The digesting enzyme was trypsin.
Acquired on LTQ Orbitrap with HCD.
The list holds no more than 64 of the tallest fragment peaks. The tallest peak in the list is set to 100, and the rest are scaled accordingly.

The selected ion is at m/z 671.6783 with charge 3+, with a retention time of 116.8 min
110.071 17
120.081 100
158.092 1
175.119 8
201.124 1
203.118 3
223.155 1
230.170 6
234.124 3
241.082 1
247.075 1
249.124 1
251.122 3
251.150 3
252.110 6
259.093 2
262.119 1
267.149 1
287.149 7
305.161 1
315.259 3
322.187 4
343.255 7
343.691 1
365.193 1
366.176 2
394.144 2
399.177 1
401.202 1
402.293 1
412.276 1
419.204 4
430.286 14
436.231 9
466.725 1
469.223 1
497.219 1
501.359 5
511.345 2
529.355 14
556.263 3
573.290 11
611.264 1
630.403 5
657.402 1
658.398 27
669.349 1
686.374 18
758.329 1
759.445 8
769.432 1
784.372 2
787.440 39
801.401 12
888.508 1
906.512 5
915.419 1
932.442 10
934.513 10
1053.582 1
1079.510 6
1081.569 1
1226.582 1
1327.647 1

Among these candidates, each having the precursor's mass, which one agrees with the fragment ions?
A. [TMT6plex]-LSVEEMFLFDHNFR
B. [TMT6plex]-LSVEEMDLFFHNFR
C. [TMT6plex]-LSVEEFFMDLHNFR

(C)

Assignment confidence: 0.99
Explained peaks:
- 120.081: imm(F)
- 787.440: b5
- 658.398: b4
- 686.374: y5
- 110.071: imm(H)
- 529.355: b3
- 430.286: b2
- 801.401: y6
- 573.290: y4
- 934.513: b6
- 932.442: y7
- 436.231: y3
- 759.445: a5
- 175.119: y1
- 343.255: b1
- 287.149: y4(2+)
- 252.110: internal-HN
- 230.170: intact tag
- 1079.510: y8
- 501.359: a3
- 906.512: a6
- 630.403: a4
- 322.187: y2
- 419.204: y3-17
- 251.150: internal-LH
- 315.259: a1
- 234.124: internal-NF-28
- 556.263: y4-17
- 366.176: internal-DLH
- 511.345: b3-18
- 394.144: internal-FMD
- 259.093: internal-EE
- 784.372: y6-17
- 365.193: internal-LHN
- 1327.647: b9
- 412.276: b2-18
- 1081.569: b7
- 1053.582: a7
- 241.082: internal-EE-18
- 262.119: internal-NF
- 247.075: internal-MD
- 343.691: y5(2+)
- 399.177: internal-HNF
- 158.092: y1-17
- 1226.582: y9
- 669.349: y5-17
- 305.161: y2-17
- 769.432: b5-18
- 915.419: y7-17
- 402.293: a2
- 401.202: y6(2+)
- 223.155: internal-LH-28
- 497.219: internal-MDLH
- 466.725: y7(2+)